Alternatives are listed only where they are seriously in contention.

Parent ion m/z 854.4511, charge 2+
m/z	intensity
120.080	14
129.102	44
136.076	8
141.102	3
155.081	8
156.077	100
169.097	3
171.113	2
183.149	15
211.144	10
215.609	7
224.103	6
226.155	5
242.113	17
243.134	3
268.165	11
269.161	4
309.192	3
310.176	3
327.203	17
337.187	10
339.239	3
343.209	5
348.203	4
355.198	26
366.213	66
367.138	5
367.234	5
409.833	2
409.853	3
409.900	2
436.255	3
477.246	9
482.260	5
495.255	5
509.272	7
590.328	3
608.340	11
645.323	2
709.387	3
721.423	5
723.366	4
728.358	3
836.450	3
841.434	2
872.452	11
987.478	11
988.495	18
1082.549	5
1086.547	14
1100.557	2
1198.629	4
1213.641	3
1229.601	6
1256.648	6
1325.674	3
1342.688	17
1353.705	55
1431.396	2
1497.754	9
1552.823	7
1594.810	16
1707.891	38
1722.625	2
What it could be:
1) LPGSPGLVDYTLEPLH, 99%
PTMs: none | Elemental formula: C79H122N18O24 | Error: -0.2 ppm | Matched intensity: 79% | Bonds covered: 15 of 15 | Organism: Homo sapiens | Residues whose order the peaks leave open: none
Annotation:
120.080	14	none
129.102	44	none
136.076	8	Y immonium
141.102	3	none
155.081	8	internal PG
156.077	100	y1
169.097	3	none
171.113	2	internal GL
183.149	15	a2
211.144	10	b2
215.609	7	none
224.103	6	internal PGS-H2O
226.155	5	none
242.113	17	internal PGS
243.134	3	internal LE
268.165	11	b3
269.161	4	y2
309.192	3	none
310.176	3	none
327.203	17	a4
337.187	10	b4-H2O
339.239	3	none
343.209	5	none
348.203	4	y3-H2O
355.198	26	b4
366.213	66	y3
367.138	5	none
367.234	5	internal PGLV
409.833	2	none
409.853	3	none
409.900	2	none
436.255	3	none
477.246	9	y4-H2O
482.260	5	internal PGLVD
495.255	5	y4
509.272	7	b6
590.328	3	y5-H2O
608.340	11	y5
645.323	2	internal PGLVDY
709.387	3	y6
721.423	5	b8
723.366	4	none
728.358	3	none
836.450	3	b9
841.434	2	none
872.452	11	y7
987.478	11	y8
988.495	18	none
1082.549	5	b11-H2O
1086.547	14	y9
1100.557	2	b11
1198.629	4	none
1213.641	3	b12
1229.601	6	none
1256.648	6	y11
1325.674	3	none
1342.688	17	b13
1353.705	55	y12
1431.396	2	none
1497.754	9	y14
1552.823	7	b15
1594.810	16	y15
1707.891	38	precursor
1722.625	2	none

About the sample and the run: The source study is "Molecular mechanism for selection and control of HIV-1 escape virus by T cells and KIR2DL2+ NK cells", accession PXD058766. The study's record names Homo sapiens and Human immunodeficiency virus 1. Sample conditions: strain: CD4.221-C*12:02; material: B lymphoblastoid cells; treatment: HIV-1 NL4-3 PolV472A infection; genotype: virus Pol V472A mutant; time: 3 days post infection; extract: HLA class I peptides (W6/32 immunoprecipitation); fraction: even fraction pool. The peptides were analyzed without enzymatic digestion. Which instrument? Q Exactive HF.